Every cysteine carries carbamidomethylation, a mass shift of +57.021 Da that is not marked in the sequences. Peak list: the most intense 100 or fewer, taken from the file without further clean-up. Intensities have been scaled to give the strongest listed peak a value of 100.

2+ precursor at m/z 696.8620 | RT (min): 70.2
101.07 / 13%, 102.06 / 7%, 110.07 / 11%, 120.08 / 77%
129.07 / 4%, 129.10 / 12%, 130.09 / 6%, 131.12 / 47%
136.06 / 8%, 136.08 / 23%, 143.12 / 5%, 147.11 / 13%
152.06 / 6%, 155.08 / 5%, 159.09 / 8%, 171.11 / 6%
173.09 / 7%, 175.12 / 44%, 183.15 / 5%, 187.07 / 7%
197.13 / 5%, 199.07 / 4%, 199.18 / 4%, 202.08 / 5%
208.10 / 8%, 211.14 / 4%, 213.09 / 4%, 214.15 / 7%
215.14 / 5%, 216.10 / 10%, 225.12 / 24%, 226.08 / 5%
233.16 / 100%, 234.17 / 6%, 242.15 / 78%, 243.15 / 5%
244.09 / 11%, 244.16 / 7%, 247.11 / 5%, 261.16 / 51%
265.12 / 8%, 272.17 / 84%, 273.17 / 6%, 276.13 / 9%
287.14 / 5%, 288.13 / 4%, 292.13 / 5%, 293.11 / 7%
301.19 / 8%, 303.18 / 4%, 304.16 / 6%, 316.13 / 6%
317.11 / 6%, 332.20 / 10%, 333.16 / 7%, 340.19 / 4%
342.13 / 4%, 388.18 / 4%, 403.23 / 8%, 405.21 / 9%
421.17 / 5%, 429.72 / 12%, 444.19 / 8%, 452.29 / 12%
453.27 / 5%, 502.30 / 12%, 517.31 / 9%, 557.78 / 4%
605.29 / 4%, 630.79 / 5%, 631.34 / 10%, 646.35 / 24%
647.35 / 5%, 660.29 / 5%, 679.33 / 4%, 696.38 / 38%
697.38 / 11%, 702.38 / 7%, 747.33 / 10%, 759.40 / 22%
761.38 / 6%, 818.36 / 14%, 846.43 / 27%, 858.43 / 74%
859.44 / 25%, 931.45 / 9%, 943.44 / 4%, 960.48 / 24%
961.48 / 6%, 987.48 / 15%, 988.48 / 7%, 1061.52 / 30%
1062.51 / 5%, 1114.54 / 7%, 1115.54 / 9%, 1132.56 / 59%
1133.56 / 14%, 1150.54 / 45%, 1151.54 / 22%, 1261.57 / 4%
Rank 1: FIATNSGAEVVER
Conf.: firm
Backbone bonds with an ion: 11 of 12; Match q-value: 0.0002; Species: Caenorhabditis elegans; Neutral mass: 1391.709 Da
Assignments:
233.16 → a2
120.08 → immonium F
1132.56 → y11
261.16 → b2
175.12 → y1
1061.52 → y10
846.43 → y8
960.48 → y9
759.40 → y7
1133.56 → y11 iso1
502.30 → y4
332.20 → b3
631.34 → y5
216.10 → internal SGA
1115.54 → y11-NH3
403.23 → y3
102.06 → immonium E
702.38 → y6
1114.54 → y11-H2O
234.17 → a2 iso1
961.48 → y9 iso1
304.16 → y2
287.14 → y2-NH3
943.44 → y9-NH3
557.78 → y11-H2O 2+
Probable co-eluting peptide: LQYEPDETLQR (2+), giving b2 242.15, y2 303.18, b3 405.21, y4 517.31, y5 646.35, y6 761.38, y7 858.43, y8 987.48, y9 1150.54

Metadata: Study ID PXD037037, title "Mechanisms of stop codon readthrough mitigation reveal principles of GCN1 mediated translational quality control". The study's record names Caenorhabditis elegans and Homo sapiens. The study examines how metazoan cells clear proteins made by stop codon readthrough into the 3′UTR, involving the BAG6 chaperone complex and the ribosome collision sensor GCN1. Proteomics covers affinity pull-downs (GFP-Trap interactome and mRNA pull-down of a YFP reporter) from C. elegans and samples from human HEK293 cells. Peptides were generated by digestion with trypsin. Spectra were acquired by HCD fragmentation; the instrument was Q Exactive HF.